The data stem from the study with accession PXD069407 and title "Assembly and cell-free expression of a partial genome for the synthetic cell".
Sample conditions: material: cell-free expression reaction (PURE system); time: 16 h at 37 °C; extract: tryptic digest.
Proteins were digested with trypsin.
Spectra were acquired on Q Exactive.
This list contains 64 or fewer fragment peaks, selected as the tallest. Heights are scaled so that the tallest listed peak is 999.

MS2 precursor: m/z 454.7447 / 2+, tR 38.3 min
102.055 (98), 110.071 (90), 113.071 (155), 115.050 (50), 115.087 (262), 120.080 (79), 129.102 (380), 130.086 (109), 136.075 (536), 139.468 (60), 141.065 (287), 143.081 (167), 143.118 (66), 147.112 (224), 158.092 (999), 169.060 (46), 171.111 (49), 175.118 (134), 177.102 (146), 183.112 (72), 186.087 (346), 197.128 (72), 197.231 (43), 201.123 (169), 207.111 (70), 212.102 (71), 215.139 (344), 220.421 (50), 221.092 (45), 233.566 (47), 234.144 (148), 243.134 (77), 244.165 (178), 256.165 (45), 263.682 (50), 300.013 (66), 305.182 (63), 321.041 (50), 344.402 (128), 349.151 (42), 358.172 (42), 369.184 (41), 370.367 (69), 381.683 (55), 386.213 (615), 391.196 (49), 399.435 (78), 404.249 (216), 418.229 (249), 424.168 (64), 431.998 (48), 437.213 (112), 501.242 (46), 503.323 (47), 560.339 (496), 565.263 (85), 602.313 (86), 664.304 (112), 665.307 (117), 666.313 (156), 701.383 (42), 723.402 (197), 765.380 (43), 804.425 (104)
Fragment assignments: 129.10 -> y1-18, 130.09 -> y1-17, 136.08 -> Y immonium, 147.11 -> y1, 158.09 -> a2, 169.06 -> b2-17, 186.09 -> b2, 234.14 -> y2, 256.17 -> int GVV, 305.18 -> y3, 349.15 -> b3, 391.20 -> int AYGV, 404.25 -> y4, 503.32 -> y5, 560.34 -> y6, 723.40 -> y7
Likeliest peptide: NAYGVVASK
Estimated confidence: 99%
Formula: C40H65N11O13
Calculated monoisotopic mass: 907.4763 Da
Precursor mass error: -1.6 ppm
Explained intensity: 42%
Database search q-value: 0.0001
Measured neutral mass: 907.475 Da
Residues whose order the peaks leave open: N1-A2